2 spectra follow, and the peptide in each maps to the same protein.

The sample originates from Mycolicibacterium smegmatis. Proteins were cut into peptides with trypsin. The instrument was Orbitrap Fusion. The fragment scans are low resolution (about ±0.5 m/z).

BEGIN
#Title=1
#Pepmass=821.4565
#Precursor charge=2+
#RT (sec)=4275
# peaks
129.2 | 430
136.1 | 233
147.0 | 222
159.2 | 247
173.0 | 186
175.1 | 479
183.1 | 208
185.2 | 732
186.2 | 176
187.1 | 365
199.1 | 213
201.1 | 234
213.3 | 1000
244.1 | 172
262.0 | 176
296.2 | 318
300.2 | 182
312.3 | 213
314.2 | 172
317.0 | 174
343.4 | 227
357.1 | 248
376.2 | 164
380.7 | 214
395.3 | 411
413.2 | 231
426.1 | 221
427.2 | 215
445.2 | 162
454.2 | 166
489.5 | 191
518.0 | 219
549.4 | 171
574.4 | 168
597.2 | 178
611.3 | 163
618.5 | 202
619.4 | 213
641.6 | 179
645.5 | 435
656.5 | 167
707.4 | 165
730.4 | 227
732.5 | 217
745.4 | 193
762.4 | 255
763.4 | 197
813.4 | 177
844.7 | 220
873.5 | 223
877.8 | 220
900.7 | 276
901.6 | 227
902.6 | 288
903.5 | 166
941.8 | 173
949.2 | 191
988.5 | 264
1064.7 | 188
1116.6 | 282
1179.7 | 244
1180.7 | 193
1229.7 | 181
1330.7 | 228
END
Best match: VLVTIQDEVAEQVAK [0.99]
Peak labels:
y1-H2O: 129.2
y1: 147.0
a2: 185.2
y2-NH3: 201.1
b2: 213.3
y3-NH3: 300.2
b3: 312.3
b4-H2O: 395.3
b4: 413.2
y4: 445.2
y5: 574.4
y6: 645.5
y8: 873.5
y9: 988.5
y10: 1116.6
b11-H2O: 1179.7
b11-H2O isotope: 1180.7
y11: 1229.7
y12: 1330.7

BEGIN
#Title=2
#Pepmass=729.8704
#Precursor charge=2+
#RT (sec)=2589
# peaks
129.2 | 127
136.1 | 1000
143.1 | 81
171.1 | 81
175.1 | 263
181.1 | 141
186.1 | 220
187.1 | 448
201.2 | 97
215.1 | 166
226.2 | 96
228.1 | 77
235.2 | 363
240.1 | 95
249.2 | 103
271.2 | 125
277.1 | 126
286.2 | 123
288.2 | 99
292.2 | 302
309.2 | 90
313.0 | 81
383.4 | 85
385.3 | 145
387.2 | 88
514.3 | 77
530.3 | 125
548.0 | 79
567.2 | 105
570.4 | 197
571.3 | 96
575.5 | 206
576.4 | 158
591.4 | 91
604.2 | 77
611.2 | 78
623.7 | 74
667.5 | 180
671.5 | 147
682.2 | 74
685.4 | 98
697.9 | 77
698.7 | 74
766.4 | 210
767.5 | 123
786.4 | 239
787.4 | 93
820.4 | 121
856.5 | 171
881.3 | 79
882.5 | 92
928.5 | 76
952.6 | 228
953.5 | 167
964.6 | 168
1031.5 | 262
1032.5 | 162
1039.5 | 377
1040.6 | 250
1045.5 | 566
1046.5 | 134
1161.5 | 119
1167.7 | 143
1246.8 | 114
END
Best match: GAYQSADVHELLR [0.99]
Peak labels:
b2: 129.2
Imm-Y: 136.1
y1: 175.1
y2: 288.2
b3: 292.2
y3-H2O: 383.4
y5: 667.5
y6: 766.4
y6 isotope: 767.5
y8: 952.6
y8 isotope: 953.5
y9: 1039.5
y9 isotope: 1040.6
y10: 1167.7

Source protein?
histidine kinase (MSMEG_1515, A0QSK9).

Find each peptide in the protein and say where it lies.
VLVTIQDEVAEQVAK (205-219), GAYQSADVHELLR (329-341).

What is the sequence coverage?
A total of 28 of 490 residues (6%).